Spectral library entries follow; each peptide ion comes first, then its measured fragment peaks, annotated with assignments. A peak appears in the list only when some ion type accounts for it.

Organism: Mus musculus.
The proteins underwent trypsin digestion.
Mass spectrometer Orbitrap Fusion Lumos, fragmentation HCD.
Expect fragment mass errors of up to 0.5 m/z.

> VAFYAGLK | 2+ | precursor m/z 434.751
120.24 73 <imm(F)>
129.26 17 <y1-H2O>
136.42 24 <imm(Y)>
143.31 50 <a2>
147.41 14 <y1>
171.31 37 <b2>
317.41 16 <y3>
349.96 16 <y6++>
388.50 27 <y4>
426.15 45 <precursor-H2O++>
551.42 29 <y5>
698.51 100 <y6>
699.58 16 <y6 M+1>
769.50 52 <y7>
770.66 20 <y7 M+1>
Certainty: confident, 99%